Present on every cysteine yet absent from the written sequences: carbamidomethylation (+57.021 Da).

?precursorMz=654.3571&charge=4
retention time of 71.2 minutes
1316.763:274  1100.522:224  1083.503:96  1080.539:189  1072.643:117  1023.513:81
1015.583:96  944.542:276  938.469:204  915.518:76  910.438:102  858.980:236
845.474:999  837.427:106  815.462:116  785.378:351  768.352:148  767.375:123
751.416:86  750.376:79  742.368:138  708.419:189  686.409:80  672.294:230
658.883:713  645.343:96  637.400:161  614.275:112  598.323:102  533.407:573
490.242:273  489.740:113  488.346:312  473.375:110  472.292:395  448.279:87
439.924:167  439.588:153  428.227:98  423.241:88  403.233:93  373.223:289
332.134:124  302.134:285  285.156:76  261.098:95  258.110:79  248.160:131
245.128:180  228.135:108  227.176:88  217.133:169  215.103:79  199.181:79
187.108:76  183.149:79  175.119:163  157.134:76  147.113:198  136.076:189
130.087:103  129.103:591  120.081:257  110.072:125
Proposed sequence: (carb)-KAQDEGLLSDVVPFKVPGKDTVTK (very strong, 99%)
Molecular formula: C116H192N30O38 | Mass error: -0.8 ppm | Explained intensity: 65% | Backbone bonds with an ion: 13 of 23 | Protein: Trifunctional enzyme subunit beta, mitochondrial (HADHB, P55084) | Organism: Homo sapiens | Observed mass: 2613.399 Da
Matched peaks: [(120.081, "immonium F"), (129.103, "y1-H2O"), (130.087, "y1-NH3"), (147.113, "y1"), (187.108, "internal DV-CO"), (199.181, "internal LL-CO"), (215.103, "internal DV"), (217.133, "internal PF-CO"), (227.176, "internal LL"), (245.128, "internal PF"), (248.160, "y2"), (302.134, "internal SDV"), (373.223, "internal PFK"), (423.241, "y8 2+"), (439.588, "y12 3+"), (439.924, "y12 3+ isotope"), (448.279, "y4"), (472.292, "internal VPFK"), (598.323, "internal PGKDTV"), (658.883, "y12 2+"), (672.294, "b6"), (708.419, "y13 2+"), (767.375, "b7-H2O"), (768.352, "b7-NH3"), (785.378, "b7"), (815.462, "y15 2+"), (845.474, "y8"), (858.980, "y16 2+"), (915.518, "y17 2+"), (944.542, "y9"), (1072.643, "y10"), (1083.503, "b10-NH3"), (1100.522, "b10"), (1316.763, "y12")]

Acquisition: Sample source (organism): Homo sapiens. Sample conditions: material: liver tissue; method: LC-MS/MS, Q Exactive HF. enzyme=trypsin. MS2 fragmentation method: HCD.